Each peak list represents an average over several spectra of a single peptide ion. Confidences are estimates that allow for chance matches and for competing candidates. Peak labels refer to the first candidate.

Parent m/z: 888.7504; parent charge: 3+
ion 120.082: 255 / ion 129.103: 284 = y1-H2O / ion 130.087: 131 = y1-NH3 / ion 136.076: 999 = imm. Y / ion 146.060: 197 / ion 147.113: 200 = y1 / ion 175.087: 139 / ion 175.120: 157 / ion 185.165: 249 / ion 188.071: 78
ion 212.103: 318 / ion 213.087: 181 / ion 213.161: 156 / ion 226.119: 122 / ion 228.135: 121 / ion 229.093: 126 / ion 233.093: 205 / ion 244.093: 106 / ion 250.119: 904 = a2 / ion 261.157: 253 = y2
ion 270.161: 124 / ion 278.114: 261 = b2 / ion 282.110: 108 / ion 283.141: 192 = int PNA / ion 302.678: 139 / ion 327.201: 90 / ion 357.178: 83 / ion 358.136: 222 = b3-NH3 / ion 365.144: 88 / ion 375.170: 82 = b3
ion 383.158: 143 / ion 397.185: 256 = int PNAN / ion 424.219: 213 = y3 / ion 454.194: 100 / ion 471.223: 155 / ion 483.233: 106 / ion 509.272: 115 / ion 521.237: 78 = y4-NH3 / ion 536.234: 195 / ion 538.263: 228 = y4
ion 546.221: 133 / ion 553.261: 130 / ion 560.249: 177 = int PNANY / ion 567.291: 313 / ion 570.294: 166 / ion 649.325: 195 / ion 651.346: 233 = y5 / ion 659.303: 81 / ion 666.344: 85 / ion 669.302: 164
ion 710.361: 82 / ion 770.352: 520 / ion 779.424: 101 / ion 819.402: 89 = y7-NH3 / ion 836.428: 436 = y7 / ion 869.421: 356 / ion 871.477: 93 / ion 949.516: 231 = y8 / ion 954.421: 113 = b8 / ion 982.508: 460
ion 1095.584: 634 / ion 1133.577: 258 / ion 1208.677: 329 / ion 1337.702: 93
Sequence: NYPDSTYLPNANYW(+15.99)LGQLNYNK
Reliability: confident
Other contenders: none close
Mods: oxidation on W14; Chemical formula: C122H170N30O38; Calculated monoisotopic mass: 2663.2292 Da; Bonds covered: 10 of 21; From protein: Cell division coordinator CpoB (cpoB, P45955); Position in protein: 172-193; Taxon: Escherichia coli

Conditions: Origin (species): Escherichia coli. Fragmented by HCD.